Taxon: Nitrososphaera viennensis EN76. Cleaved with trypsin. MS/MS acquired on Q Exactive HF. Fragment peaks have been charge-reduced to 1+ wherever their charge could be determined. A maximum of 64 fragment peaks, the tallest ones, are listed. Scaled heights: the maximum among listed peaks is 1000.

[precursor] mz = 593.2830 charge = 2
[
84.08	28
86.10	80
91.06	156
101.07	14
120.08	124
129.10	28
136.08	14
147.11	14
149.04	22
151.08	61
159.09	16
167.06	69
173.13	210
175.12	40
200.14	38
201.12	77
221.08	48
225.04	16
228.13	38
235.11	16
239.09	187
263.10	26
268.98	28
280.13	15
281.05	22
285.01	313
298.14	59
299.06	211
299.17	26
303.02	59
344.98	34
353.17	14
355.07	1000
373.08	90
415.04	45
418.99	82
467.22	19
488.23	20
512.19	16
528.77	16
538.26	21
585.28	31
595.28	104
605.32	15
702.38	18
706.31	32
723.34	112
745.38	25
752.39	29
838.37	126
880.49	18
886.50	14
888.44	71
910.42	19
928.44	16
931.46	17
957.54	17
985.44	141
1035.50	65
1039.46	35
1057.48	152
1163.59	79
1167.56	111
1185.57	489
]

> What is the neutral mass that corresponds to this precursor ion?
(m/z − 1.00728) × 2 = 1184.551 Da.

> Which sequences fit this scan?
SLFDQGAYER [99%]

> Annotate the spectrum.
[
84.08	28 none
86.10	80 Imm-L/I
91.06	156 none
101.07	14 Imm-Q
120.08	124 Imm-F
129.10	28 none
136.08	14 Imm-Y
147.11	14 none
149.04	22 none
151.08	61 none
159.09	16 none
167.06	69 none
173.13	210 a2
175.12	40 y1
200.14	38 none
201.12	77 b2
221.08	48 none
225.04	16 none
228.13	38 none
235.11	16 none
239.09	187 none
263.10	26 none
268.98	28 none
280.13	15 none
281.05	22 none
285.01	313 none
298.14	59 none
299.06	211 none
299.17	26 none
303.02	59 none
344.98	34 none
353.17	14 y6-H2O++
355.07	1000 none
373.08	90 none
415.04	45 none
418.99	82 none
467.22	19 y3
488.23	20 none
512.19	16 none
528.77	16 none
538.26	21 y4
585.28	31 none
595.28	104 y5
605.32	15 none
702.38	18 none
706.31	32 y6-NH3
723.34	112 y6
745.38	25 none
752.39	29 none
838.37	126 y7
880.49	18 none
886.50	14 none
888.44	71 none
910.42	19 none
928.44	16 none
931.46	17 none
957.54	17 none
985.44	141 y8
1035.50	65 none
1039.46	35 none
1057.48	152 none
1163.59	79 none
1167.56	111 none
1185.57	489 none
]

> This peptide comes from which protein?
Uncharacterized protein (NVIE_026150, A0A060HTY1), residues 23 to 32.

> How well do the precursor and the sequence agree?
Error +4.4 ppm vs. calculated m/z 593.2804.